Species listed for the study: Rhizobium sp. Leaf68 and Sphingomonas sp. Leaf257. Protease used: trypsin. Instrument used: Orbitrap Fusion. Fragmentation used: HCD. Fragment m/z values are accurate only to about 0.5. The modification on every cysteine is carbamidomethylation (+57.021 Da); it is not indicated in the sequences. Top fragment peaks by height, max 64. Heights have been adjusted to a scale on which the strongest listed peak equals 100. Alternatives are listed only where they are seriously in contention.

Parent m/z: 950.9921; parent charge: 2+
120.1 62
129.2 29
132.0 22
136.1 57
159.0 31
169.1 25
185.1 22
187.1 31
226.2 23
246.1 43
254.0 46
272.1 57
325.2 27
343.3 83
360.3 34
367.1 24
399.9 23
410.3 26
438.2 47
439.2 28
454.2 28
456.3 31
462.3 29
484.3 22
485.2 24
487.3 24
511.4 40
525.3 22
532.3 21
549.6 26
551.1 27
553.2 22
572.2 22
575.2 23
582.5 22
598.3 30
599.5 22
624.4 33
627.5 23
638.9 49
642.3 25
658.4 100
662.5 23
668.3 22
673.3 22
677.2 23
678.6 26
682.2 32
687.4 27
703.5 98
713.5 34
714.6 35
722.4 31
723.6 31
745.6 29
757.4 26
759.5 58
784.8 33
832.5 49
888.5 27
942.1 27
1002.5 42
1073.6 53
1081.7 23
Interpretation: ASIAIWSVANETPVTDAR
Conf.: 0.99
Elemental formula: C83H133N23O28
Calculated mass: 1899.9690 Da
Matched intensity: 33%
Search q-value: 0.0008
Fragment annotation: 246.1 is y2+, 462.3 is y4+, 658.4 is y6+, 759.5 is y7+, 888.5 is y8+, 1002.5 is y9+, 1073.6 is y10+, 723.6 is y13++, 272.1 is b3+, 343.3 is b4+, 456.3 is b5+, 642.3 is b6+, 325.2 is b4-H2O+, 438.2 is b5-H2O+, 624.4 is b6-H2O+, 942.1 is precursor-H2O++